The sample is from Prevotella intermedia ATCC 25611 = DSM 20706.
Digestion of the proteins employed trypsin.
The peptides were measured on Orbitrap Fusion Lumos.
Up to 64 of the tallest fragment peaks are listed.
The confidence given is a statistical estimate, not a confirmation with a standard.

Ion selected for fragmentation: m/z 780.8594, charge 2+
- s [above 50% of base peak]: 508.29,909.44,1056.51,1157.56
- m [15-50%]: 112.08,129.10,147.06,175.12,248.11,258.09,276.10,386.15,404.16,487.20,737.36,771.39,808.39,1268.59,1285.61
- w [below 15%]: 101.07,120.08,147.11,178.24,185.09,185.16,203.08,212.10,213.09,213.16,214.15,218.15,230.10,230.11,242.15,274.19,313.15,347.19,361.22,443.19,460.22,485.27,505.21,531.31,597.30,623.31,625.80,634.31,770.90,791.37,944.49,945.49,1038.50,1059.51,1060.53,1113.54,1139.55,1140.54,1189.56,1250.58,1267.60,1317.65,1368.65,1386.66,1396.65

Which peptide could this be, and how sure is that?
[Carbamyl]-MTQTFTANDFSVR
Match confidence: probable, 85%

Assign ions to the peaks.
175.12 y1; 274.19 y2; 361.22 y3; 508.29 y4; 623.31 y5; 737.36 y6; 808.39 y7; 909.44 y8; 1056.51 y9; 1157.56 y10; 1285.61 y11; 1386.66 y12; 276.10 b2; 404.16 b3; 505.21 b4; 791.37 y7-NH3; 1038.50 y9-H2O; 1139.55 y10-H2O; 1140.54 y10-NH3; 1267.60 y11-H2O; 1268.59 y11-NH3; 634.31 y11-H2O++; 1368.65 y12-H2O; 258.09 b2-H2O; 386.15 b3-H2O; 487.20 b4-H2O; 147.06 a1; 248.11 a2; 212.10 TQ-H2O internal; 230.11 TQ internal; 101.07 Q immonium; 120.08 F immonium

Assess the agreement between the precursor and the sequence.
Calculation gives m/z 780.8592, hence an error of +0.3 ppm.